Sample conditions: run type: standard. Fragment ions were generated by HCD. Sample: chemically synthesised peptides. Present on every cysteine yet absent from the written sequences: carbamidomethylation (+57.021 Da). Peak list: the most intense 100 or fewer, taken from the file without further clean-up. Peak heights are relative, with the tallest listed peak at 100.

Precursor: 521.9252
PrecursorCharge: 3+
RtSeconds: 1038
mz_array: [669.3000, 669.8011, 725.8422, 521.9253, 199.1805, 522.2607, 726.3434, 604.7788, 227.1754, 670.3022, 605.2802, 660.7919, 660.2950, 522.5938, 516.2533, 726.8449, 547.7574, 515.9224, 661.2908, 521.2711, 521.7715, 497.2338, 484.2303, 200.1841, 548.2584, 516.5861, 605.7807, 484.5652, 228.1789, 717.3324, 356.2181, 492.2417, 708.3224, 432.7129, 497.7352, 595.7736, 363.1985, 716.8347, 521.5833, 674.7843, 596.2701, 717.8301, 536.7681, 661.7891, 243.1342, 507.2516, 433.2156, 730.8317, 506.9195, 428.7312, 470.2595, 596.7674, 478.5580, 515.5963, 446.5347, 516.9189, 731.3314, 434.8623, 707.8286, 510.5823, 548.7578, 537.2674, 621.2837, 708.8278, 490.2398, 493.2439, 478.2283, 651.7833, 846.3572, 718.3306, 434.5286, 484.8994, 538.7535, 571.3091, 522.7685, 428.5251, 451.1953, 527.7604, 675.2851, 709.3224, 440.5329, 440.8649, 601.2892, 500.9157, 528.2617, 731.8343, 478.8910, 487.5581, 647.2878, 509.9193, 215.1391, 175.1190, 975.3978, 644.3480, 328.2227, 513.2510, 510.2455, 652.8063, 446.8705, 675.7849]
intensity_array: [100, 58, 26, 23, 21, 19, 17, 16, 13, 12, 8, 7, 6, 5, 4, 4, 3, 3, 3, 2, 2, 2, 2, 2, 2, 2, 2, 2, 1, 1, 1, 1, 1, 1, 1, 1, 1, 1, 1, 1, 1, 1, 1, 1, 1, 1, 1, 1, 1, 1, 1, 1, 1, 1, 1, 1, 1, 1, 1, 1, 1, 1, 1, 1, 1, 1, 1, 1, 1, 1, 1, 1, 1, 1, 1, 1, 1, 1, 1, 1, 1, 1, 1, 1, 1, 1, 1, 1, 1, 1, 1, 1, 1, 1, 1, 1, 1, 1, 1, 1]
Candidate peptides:
* LLENTERSEETSR, 0.99
Modified residues: none
Molecular formula: C62H106N20O27
Theoretical neutral mass: 1562.7536 Da
Precursor mass error: +0.1 ppm
Matched intensity: 96%
Marked peaks:
y_11^2: 669.3000
y_11^2 13C: 669.8011
y_12^2: 725.8422
precursor^3: 521.9253
a_2: 199.1805
precursor^3 13C: 522.2607
y_12^2 13C: 726.3434
y_10^2: 604.7788
b_2: 227.1754
y_11^2 13C2: 670.3022
y_10^2 13C: 605.2802
y_11-17^2: 660.7919
y_11-18^2: 660.2950
precursor^3 13C2: 522.5938
precursor-17^3: 516.2533
y_12^2 13C2: 726.8449
y_9^2: 547.7574
precursor-18^3: 515.9224
y_11-17^2 13C: 661.2908
y_8^2: 497.2338
y_12^3: 484.2303
a_2 13C: 200.1841
y_9^2 13C: 548.2584
precursor-17^3 13C: 516.5861
y_10^2 13C2: 605.7807
y_12^3 13C: 484.5652
b_2 13C: 228.1789
y_12-17^2: 717.3324
b_3: 356.2181
y_4: 492.2417
y_6: 708.3224
y_7^2: 432.7129
y_8^2 13C: 497.7352
y_10-18^2: 595.7736
y_3: 363.1985
y_12-18^2: 716.8347
y_10-18^2 13C: 596.2701
y_12-17^2 13C: 717.8301
b_9^2: 536.7681
y_11-17^2 13C2: 661.7891
internal LE: 243.1342
y_7^2 13C: 433.2156
b_7^2: 428.7312
b_4: 470.2595
y_10-18^2 13C2: 596.7674
y_11^3: 446.5347
precursor-17^3 13C2: 516.9189
y_9^2 13C2: 548.7578
b_9^2 13C: 537.2674
y_5: 621.2837
y_4 13C: 493.2439
y_12-17^2 13C2: 718.3306
y_12^3 13C2: 484.8994
y_9-18^2: 538.7535
b_5: 571.3091
b_9-18^2: 527.7604
y_6 13C: 709.3224
b_10^2: 601.2892
b_9-18^2 13C: 528.2617
internal LE-28: 215.1391
y_1: 175.1190
a_3: 328.2227
y_11^3 13C: 446.8705